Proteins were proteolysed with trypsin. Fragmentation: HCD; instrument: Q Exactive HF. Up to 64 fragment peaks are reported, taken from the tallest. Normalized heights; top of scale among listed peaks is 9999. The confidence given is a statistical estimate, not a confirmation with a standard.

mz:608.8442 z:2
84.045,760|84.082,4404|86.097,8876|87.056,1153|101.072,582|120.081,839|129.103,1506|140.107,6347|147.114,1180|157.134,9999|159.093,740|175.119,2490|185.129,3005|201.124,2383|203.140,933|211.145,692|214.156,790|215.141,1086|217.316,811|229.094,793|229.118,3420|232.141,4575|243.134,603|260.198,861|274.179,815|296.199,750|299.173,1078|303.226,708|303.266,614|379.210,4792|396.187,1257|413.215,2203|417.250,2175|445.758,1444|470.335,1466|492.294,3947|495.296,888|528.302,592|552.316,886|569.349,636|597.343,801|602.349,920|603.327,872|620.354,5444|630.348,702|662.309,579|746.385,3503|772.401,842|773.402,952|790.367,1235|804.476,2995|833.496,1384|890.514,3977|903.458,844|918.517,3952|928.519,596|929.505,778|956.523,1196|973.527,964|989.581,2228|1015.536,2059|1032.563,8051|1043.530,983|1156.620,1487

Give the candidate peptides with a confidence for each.
AINNK[Propionyl]QLFGR, 90%

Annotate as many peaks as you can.
- a2, 157.134
- imm(L/I), 86.097
- y8, 1032.563
- y5, 620.354
- y3, 379.210
- y2, 232.141
- y7, 918.517
- y4, 492.294
- b2, 185.129
- y6, 804.476
- y1, 175.119
- b4, 413.215
- y8-NH3, 1015.536
- b4-NH3, 396.187
- imm(N), 87.056
- b3, 299.173
- y5-NH3, 603.327
- imm(F), 120.081
- b5, 597.343
- NN internal, 229.094
- imm(Q-NH3), 84.045
- imm(Q), 101.072

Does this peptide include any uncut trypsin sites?
The peptide contains none.